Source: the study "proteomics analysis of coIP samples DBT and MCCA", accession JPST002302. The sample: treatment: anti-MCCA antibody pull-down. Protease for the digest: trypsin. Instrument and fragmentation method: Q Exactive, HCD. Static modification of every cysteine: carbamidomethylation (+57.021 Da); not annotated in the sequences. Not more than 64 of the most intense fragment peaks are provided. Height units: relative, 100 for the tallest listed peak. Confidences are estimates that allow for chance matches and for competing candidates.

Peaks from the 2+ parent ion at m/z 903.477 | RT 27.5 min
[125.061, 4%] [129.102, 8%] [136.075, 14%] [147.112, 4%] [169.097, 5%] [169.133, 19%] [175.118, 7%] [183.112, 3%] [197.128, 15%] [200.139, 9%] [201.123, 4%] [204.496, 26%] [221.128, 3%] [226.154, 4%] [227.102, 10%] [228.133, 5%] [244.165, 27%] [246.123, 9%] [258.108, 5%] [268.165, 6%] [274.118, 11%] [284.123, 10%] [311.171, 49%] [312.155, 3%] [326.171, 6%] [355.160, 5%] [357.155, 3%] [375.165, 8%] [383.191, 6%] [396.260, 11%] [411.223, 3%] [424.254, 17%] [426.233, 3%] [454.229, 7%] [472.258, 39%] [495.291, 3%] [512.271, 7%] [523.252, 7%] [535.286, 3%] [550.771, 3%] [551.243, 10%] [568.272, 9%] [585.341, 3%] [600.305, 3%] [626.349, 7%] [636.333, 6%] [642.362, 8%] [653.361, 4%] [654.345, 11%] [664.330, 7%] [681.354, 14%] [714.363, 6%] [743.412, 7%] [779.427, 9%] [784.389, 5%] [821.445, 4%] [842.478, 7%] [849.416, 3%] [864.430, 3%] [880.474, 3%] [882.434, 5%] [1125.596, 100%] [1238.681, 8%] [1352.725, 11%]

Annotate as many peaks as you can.
129.102 → y1-18
147.112 → y1
169.097 → internal-PA
169.133 → internal-PV-28
183.112 → internal-VT-18
197.128 → internal-PV
200.139 → internal-NI-28
201.123 → internal-VT
226.154 → y2-18
227.102 → internal-EP
228.133 → internal-NI
244.165 → y2
258.108 → b3
268.165 → internal-GLP
284.123 → internal-GEP
311.171 → internal-PVN
326.171 → internal-EPV
355.160 → b4
383.191 → internal-GEPV
424.254 → internal-PVNI
426.233 → a5
454.229 → b5
472.258 → y4
551.243 → b6-17
568.272 → b6
585.341 → y5
642.362 → y6
653.361 → a7
664.330 → b7-17
681.354 → b7
743.412 → y7
842.478 → y8
1125.596 → y11
1238.681 → y12
1352.725 → y13

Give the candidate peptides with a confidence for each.
1. AGEPVNIPADVTGLPMPK | 0.99

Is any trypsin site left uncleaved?
Missed sites: 0.